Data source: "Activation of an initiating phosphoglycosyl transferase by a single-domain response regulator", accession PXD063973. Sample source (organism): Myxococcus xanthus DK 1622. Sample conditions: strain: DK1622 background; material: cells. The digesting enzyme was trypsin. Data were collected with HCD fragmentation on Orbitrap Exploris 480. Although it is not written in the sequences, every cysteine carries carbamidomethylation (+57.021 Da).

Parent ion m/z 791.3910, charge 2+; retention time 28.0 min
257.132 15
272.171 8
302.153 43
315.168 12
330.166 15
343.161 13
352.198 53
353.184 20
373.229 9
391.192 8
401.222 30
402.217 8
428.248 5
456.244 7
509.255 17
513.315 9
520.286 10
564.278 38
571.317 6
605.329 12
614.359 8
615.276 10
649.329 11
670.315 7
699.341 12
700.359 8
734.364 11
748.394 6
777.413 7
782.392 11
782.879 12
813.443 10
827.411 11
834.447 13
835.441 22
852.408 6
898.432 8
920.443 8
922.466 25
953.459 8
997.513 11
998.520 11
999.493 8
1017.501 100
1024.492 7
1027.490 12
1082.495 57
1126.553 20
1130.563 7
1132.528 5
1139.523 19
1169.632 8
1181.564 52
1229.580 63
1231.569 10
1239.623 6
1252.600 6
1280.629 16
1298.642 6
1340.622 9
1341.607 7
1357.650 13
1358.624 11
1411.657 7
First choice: AVMVVCSSVETFRP
Estimated confidence: 0.99
Could also be: none found
Explained intensity: 34%
Bond coverage: 10 of 13
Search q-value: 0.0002
Observed mass: 1580.767 Da
Termini: one end was not made by the enzyme
Residues the ladder does not order: A1-V2, T11-F12, R13-P14
Peak annotations: 272.17 y2, 302.15 b3, 330.17 int. VET, 373.23 a4, 401.22 b4, 402.22 y3-NH3, 520.29 y4, 649.33 y5, 748.39 y6, 782.39 precursor-H2O^2, 782.88 precursor-NH3^2, 835.44 y7, 922.47 y8, 1082.50 y9, 1181.56 y10, 1280.63 y11, 1411.66 y12